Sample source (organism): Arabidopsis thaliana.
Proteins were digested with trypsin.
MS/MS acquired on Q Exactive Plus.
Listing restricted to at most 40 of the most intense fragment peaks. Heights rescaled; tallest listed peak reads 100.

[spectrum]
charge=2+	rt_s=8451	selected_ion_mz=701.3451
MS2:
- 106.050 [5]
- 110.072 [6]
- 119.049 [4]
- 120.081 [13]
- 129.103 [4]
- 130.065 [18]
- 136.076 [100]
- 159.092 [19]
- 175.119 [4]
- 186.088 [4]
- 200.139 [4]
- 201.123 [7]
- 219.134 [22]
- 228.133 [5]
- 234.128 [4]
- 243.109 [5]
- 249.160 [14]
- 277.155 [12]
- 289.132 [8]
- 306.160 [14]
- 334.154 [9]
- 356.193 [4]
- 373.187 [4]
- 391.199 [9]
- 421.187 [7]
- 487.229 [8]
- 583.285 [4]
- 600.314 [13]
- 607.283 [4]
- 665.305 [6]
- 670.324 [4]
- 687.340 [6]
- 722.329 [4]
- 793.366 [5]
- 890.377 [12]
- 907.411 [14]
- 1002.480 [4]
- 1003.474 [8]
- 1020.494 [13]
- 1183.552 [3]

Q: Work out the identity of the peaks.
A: y1 106.050, imm(F) 120.081, imm(Y) 136.076, imm(W) 159.092, internal-AN 186.088, internal-NL-CO 200.139, y2-H2O 201.123, y2 219.134, internal-NL 228.133, internal-GAN 243.109, internal-LY-CO 249.160, internal-LY 277.155, a2 306.160, b2 334.154, internal-GANL 356.193, internal-PFGA 373.187, internal-NLY 391.199, b3 421.187, internal-PFGAN 487.229, internal-PFGANL 600.314, b5 665.305, b6 722.329, b7 793.366, b8-NH3 890.377, b8 907.411, b9-H2O 1002.480, b9-NH3 1003.474, b9 1020.494, b10 1183.552

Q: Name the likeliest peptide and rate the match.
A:
- WFSPFGANLYLS	almost certain